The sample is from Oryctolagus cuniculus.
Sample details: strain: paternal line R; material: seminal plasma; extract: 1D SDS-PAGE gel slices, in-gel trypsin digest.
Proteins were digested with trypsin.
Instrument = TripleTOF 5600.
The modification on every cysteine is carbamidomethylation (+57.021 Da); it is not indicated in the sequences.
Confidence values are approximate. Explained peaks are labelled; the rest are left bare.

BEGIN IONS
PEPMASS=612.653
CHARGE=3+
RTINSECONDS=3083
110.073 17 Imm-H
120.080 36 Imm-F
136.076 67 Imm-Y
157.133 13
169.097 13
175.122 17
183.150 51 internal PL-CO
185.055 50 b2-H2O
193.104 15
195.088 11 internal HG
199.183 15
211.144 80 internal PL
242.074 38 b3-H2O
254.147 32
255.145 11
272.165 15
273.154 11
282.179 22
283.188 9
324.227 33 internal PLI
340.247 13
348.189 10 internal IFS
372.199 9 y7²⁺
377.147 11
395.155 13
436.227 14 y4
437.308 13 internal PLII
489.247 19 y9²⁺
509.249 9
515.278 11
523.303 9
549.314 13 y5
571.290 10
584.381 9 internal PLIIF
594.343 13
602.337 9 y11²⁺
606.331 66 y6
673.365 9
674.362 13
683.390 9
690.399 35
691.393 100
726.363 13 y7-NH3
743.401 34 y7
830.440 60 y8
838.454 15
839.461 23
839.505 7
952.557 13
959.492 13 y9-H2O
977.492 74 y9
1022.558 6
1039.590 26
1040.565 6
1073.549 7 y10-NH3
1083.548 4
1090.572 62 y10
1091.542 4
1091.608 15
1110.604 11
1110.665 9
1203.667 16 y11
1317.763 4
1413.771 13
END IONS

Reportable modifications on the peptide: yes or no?
Modifications to report: none.

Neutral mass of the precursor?
The calculation (m/z − 1.00728) × 3 returns 1834.937 Da.

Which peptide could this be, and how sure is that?
DSGYPLIIFSHGLGGFR
Reliability: near certain, 99%

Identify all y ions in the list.
y4, y5, y6, y7, y8, y9, y10 and y11.

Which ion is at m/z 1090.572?
m/z 1090.572, ion y10, the last 10 residues (IFSHGLGGFR), charge 1+.